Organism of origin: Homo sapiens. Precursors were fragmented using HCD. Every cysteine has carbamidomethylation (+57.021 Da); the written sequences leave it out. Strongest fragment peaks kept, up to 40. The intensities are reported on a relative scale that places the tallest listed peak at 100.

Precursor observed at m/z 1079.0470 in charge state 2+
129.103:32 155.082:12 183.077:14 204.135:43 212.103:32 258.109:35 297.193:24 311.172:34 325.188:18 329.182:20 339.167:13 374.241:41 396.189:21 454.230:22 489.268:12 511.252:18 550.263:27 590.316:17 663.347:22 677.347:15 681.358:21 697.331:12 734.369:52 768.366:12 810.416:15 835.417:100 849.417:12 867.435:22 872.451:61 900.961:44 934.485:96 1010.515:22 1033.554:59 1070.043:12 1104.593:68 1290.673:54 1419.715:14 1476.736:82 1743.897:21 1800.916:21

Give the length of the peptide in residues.
23 residues.

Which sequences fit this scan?
EAGVGPGLGEWAVVTGSTDGIGK, near certain

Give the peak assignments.
- 129.103: y1-H2O
- 155.082: int(GP)
- 183.077: b2-H2O
- 204.135: y2
- 212.103: int(GPG)
- 258.109: b3
- 311.172: int(GVGP)
- 325.188: int(GPGL)
- 339.167: b4-H2O
- 374.241: y4
- 396.189: b5-H2O
- 454.230: int(PGLGE)
- 489.268: y5
- 511.252: b6
- 550.263: b7-H2O
- 590.316: y6
- 663.347: b8-H2O
- 677.347: y7
- 681.358: b8
- 734.369: y8
- 835.417: y9
- 849.417: b10-H2O
- 872.451: y18(2+)
- 900.961: y19(2+)
- 934.485: y10
- 1033.554: y11
- 1070.043: parent-H2O(2+)
- 1104.593: y12
- 1290.673: y13
- 1419.715: y14
- 1476.736: y15
- 1743.897: y18
- 1800.916: y19

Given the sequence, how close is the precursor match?
Theoretical m/z 1079.0448; mass error +2.1 ppm.

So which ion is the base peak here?
That peak, m/z 835.417, is y9: the last 9 residues (TGSTDGIGK), charge 1+.

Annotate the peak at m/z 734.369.
It is y8 at m/z 734.369: the last 8 residues (GSTDGIGK), charge 1+.